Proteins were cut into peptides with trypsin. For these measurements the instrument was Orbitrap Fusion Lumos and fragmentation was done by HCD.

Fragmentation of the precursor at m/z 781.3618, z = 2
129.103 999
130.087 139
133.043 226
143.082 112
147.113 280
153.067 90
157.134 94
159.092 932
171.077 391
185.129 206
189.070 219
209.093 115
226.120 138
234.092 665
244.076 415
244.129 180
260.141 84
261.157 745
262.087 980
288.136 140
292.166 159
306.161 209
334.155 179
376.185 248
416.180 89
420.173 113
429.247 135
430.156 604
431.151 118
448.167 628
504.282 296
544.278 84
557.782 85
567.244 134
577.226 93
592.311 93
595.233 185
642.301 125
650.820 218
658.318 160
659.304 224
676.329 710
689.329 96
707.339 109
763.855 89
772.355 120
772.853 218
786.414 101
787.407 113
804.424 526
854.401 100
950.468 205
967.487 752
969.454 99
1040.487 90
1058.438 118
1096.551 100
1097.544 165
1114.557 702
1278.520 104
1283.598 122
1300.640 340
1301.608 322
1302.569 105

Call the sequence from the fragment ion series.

The 2+ precursor ion, m/z 781.3618, has neutral mass 1560.709 Da.

Reading the y ions from the C-terminus, with water plus a proton (19.018) as the start:
y1 147.113: +128.095 = K
y2 261.157: +114.044 = N
y3 376.185: +115.028 = D
y4 504.282: +128.097 = K
y6 676.329: +172.047 = possibly D + G
y7 804.424: +128.095 = K
y8 967.487: +163.063 = Y
y9 1114.557: +147.070 = F
y10 1300.640: +186.083 = W
MH+ minus the last y ion: 261.08 = possibly C(+57.02) + T, or M(+15.99) + N

The b ions, taken from the N-terminus, build up from a proton (1.007):
b2 262.087: +261.080 = possibly C(+57.02) + T, or M(+15.99) + N
b3 448.167: +186.080 = W
b4 595.233: +147.066 = F
b ion 1058.438: +463.205 = residues left unassigned

Reading, N- to C-terminus: [261.080 Da]WFYK[172.047 Da]KDNK (unresolved stretches are given as masses).

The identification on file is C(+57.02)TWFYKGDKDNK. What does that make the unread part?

261.080 = C(+57.02)T (calculated 261.078)
172.047 = GD (calculated 172.048)
Whole peptide: calculated 1560.703 Da, measured 1560.709.

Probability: 0.99
Fragment assignments: 147.113 y_1 +K; 261.157 y_2 +N; 376.185 y_3 +D; 504.282 y_4 +K; 676.329 y_6 +GD; 804.424 y_7 +K; 967.487 y_8 +Y; 1114.557 y_9 +F; 557.782 y_9 2+; 1300.640 y_10 +W; 650.820 y_10 2+; 262.087 b_2 +C(+57.02)T; 448.167 b_3 +W; 595.233 b_4 +F; 1058.438 b_8; 129.103 y_1-H2O; 130.087 y_1-NH3; 244.129 y_2-NH3; 658.318 y_6-H2O; 659.304 y_6-NH3; 786.414 y_7-H2O; 950.468 y_8-NH3; 1096.551 y_9-H2O; 244.076 b_2-H2O; 430.156 b_3-H2O; 577.226 b_4-H2O; 133.043 a_1; 234.092 a_2; 420.173 a_3; 567.244 a_4; 772.355 prec-H2O 2+; 772.853 prec-NH3 2+; 260.141 int(TW-CO); 288.136 int(TW); 292.166 int(YK); 306.161 int(WF-CO); 334.155 int(WF); 416.180 int(GDKD); 429.247 int(KGDK); 159.092 immonium W